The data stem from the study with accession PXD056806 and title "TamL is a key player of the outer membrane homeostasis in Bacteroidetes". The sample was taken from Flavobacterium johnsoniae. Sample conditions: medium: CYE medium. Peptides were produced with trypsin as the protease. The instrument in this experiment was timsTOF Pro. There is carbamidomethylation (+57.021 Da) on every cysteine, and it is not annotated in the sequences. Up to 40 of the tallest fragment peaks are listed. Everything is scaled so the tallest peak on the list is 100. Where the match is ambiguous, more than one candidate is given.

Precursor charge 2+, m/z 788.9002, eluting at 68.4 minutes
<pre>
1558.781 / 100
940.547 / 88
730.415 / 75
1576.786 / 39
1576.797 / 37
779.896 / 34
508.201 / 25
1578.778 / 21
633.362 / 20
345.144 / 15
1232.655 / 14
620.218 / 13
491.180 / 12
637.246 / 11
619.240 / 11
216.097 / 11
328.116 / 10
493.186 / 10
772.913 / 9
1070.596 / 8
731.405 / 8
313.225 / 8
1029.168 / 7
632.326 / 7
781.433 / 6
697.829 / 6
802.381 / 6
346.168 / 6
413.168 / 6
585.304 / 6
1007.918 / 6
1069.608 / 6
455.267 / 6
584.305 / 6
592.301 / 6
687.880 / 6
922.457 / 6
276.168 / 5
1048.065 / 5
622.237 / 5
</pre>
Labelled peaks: 216.097: b2 | 328.116: b3-NH3 | 345.144: b3 | 455.267: int(IPPF) | 491.180: b4-NH3 | 508.201: b4 | 584.305: int(PPFIE) | 619.240: b5-H2O | 620.218: b5-NH3 | 633.362: y5 | 637.246: b5 | 730.415: y6 | 779.896: precursor-H2O++ | 940.547: y8 | 1069.608: y9 | 1232.655: y10 | 1576.786: precursor
Best match: QSEYEPIPPFIEK
Confidence in the match: confident
Monoisotopic mass: 1575.7821 Da
Precursor error: +2.4 ppm
Intensity explained: 58%
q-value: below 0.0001
From protein: Phosphodiesterase (Fjoh_0351, A5FN29)
Taxon: Flavobacterium johnsoniae
Observed mass: 1575.786 Da